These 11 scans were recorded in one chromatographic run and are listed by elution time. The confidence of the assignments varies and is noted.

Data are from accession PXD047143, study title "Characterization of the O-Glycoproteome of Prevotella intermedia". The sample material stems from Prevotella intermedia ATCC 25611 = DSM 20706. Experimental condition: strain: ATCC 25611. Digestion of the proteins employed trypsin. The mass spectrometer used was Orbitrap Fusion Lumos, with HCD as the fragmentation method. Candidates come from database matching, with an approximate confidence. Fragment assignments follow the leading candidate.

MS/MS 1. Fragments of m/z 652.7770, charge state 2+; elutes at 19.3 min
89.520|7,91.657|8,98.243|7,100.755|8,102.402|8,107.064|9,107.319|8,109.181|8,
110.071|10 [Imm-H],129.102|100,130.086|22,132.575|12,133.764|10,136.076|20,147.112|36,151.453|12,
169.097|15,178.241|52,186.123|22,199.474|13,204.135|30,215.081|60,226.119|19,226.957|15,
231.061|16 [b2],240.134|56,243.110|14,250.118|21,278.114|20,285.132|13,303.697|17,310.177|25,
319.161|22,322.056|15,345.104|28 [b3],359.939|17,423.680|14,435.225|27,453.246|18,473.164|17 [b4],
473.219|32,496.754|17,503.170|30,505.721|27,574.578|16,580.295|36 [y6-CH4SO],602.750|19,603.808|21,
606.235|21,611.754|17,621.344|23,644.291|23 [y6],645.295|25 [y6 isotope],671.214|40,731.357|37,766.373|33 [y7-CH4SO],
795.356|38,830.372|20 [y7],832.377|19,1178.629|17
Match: DDNQWGGHAM(ox)R isolated at M+2
Reliability: outside chance, 30%

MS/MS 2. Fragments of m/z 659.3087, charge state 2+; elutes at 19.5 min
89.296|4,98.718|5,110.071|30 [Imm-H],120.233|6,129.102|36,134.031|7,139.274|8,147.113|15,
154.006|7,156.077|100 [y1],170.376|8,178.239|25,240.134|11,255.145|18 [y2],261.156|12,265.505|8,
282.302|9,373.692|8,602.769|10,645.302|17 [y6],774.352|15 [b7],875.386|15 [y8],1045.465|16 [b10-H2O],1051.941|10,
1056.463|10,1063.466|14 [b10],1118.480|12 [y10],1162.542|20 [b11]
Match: KANETETGMTVH
Reliability: secure, 99%

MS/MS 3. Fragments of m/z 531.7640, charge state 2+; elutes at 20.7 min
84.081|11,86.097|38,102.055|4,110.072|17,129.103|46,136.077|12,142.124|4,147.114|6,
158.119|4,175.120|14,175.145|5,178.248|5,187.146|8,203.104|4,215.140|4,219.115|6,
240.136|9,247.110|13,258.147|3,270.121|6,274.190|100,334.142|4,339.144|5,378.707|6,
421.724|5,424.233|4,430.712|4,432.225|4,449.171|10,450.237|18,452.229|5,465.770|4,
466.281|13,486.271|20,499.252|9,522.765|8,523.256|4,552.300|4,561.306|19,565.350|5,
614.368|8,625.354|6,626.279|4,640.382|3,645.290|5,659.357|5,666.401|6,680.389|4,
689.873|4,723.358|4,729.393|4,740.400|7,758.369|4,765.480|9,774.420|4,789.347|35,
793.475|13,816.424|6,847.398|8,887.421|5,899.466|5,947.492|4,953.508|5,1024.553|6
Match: no reliable match

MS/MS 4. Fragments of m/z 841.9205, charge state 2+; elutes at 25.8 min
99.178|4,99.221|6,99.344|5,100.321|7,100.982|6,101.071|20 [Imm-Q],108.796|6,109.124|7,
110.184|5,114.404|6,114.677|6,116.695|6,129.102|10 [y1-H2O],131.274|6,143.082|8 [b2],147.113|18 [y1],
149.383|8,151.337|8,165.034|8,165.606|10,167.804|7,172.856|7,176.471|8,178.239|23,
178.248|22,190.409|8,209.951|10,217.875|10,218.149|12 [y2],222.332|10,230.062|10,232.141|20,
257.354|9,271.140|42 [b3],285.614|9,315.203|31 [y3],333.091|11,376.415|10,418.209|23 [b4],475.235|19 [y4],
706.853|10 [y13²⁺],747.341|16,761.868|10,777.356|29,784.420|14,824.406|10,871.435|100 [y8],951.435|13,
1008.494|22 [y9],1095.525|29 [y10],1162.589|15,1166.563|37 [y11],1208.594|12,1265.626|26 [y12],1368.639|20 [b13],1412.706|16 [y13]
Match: AAQFVASHPGE(me)VC(cam)PAK
Reliability: probable, 85%

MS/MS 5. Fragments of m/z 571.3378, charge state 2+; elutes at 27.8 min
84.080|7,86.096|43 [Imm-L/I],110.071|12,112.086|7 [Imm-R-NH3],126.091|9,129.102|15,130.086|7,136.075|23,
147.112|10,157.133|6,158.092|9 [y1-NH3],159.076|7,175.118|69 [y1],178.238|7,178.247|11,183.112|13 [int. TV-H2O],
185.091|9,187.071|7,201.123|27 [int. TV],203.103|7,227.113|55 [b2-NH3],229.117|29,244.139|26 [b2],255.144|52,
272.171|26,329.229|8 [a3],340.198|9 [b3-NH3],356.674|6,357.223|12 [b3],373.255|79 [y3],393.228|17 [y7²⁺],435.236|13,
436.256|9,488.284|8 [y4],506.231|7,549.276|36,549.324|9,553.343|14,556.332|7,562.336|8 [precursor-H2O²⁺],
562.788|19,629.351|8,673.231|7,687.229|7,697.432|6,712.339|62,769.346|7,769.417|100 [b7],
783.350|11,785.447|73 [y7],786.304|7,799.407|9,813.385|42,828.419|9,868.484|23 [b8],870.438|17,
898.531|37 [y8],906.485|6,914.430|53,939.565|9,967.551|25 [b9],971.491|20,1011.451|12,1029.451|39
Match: SRIPTVDVVR
Reliability: secure, 99%

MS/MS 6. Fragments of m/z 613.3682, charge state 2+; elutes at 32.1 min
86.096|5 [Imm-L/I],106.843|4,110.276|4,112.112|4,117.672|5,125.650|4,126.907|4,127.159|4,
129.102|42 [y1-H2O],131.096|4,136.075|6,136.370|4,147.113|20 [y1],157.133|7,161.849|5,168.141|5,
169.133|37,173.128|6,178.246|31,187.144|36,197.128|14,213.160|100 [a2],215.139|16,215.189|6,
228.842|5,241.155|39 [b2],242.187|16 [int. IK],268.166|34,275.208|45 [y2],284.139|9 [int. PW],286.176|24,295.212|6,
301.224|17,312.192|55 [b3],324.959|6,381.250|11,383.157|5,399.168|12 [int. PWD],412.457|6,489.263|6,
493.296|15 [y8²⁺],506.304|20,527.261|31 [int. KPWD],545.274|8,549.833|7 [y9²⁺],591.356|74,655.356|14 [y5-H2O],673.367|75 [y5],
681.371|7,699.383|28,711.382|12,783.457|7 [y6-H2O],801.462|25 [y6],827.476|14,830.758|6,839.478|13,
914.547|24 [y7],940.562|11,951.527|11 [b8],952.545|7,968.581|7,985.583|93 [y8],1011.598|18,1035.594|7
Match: (+26)-TIAIKPWDKK
Reliability: favoured, 80%

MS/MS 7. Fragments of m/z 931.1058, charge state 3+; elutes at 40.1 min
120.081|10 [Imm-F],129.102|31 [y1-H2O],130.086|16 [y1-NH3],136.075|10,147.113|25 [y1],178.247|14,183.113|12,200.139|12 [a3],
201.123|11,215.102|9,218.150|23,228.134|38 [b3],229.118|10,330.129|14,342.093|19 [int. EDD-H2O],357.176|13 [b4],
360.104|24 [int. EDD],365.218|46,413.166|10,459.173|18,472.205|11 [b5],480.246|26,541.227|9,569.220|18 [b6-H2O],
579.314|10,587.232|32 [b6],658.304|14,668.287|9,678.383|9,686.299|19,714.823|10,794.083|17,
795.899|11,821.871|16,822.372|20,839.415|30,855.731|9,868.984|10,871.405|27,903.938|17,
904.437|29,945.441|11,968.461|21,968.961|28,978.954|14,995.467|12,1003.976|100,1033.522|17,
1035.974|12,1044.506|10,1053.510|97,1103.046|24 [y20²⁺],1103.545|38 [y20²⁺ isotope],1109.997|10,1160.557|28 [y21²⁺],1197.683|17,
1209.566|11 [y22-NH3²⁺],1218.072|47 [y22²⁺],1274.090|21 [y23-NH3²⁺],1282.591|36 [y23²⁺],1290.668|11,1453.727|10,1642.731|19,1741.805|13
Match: GLGEDDLISEGNIGMMH(cam)AAQKFDGTK
Reliability: outside chance, 15%
Alternatives: GLGEDDLISEGNIGMMHAAQK(cam)FDGTK (outside chance, 10%)

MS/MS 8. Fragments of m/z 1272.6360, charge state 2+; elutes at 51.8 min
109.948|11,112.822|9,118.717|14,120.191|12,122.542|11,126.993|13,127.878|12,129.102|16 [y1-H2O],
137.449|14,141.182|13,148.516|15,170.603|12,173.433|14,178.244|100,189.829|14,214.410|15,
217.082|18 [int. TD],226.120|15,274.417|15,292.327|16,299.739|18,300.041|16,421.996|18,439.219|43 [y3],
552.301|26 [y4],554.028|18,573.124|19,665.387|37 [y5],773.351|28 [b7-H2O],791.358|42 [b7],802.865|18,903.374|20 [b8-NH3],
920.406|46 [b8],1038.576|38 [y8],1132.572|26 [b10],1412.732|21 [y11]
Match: VTDTDKMEVLMENPYILIYEK
Reliability: probable, 90%

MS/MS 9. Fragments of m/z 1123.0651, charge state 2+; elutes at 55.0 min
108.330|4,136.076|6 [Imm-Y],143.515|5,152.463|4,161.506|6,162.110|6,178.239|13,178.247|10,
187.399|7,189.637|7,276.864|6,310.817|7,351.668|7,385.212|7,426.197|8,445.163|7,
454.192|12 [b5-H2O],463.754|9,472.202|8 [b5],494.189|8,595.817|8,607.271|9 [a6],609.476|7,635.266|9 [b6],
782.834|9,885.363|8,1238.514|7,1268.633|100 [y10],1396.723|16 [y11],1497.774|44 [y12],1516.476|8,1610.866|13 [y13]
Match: IGADDYITKPFSME(me)ELVFR
Reliability: outside chance, 20%
Alternatives: IGADDYITKPFSMEE(me)LVFR (outside chance, 20%)

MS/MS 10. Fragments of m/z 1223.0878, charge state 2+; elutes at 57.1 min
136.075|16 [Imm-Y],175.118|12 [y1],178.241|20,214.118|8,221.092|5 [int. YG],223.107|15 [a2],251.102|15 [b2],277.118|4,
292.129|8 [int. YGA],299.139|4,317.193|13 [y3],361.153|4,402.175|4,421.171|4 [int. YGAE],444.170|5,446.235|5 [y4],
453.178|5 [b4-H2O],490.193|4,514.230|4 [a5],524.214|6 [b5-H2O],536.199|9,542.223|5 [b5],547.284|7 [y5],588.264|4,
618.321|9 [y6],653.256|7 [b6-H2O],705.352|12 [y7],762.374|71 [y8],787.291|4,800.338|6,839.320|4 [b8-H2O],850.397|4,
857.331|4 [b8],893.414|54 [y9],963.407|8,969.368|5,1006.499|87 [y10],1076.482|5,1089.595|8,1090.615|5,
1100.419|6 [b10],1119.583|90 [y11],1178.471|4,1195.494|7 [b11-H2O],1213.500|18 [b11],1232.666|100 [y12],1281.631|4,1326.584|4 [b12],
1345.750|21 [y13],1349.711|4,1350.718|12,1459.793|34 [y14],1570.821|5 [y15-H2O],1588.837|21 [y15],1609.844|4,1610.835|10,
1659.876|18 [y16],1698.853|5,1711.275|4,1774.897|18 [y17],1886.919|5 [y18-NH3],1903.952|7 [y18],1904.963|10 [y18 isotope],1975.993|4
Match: SYYGAEDAENIIILMGSATEAAR
Reliability: secure, 99%

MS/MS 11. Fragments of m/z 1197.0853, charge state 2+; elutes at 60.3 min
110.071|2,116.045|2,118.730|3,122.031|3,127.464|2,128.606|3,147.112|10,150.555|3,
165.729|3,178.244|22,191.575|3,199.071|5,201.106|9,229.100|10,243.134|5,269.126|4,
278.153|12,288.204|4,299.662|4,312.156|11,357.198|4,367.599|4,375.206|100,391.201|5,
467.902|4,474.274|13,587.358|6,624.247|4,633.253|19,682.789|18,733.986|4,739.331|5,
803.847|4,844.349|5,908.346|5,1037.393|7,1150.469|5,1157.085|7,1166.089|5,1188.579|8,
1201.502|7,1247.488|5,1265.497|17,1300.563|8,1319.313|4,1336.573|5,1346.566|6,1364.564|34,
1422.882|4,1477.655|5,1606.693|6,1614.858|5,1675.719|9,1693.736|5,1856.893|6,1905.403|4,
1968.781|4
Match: no peptide assigned